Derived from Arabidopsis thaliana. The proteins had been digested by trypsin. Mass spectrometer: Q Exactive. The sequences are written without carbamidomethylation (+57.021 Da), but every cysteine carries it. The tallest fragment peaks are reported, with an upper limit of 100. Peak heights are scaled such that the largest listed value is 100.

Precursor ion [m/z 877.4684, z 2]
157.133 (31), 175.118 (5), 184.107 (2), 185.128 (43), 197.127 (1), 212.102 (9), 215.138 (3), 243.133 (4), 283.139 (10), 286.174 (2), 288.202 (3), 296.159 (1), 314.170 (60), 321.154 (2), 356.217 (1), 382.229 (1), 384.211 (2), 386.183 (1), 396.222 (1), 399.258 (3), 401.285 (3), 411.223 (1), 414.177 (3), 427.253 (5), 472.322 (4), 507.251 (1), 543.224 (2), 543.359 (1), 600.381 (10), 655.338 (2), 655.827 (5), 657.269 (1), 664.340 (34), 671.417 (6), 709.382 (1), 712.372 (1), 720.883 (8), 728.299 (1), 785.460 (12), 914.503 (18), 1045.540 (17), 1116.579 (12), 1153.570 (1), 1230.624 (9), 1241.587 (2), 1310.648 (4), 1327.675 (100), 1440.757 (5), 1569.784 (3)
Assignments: 175.118 y1; 288.202 y2; 401.285 y3; 472.322 y4; 543.359 y5; 600.381 y6; 671.417 y7; 785.460 y8; 914.503 y9; 1045.540 y10; 1116.579 y11; 1230.624 y12; 1327.675 y13; 664.340 y13^2; 1440.757 y14; 720.883 y14^2; 185.128 b2; 314.170 b3; 427.253 b4; 709.382 b7; 1310.648 y13-NH3; 655.338 y13-H2O^2; 655.827 y13-NH3^2; 712.372 y14-NH3^2; 296.159 b3-H2O; 157.133 a2; 286.174 a3; 399.258 a4; 184.107 int(PN-CO); 212.102 int(PN); 215.138 int(IE-CO); 243.133 int(IE); 283.139 int(PNA); 356.217 int(IEL); 396.222 int(LPNA); 414.177 int(PNAM); 543.224 int(PNAME)
Call: AIELPNAMENAGAALIR
ID confidence: confident
Elemental formula: C75H128N22O24S; Theoretical neutral mass: 1752.9193 Da; Share of listed intensity explained: 96%; Observed mass: 1752.922 Da; Stretches of unproven order: A1-I2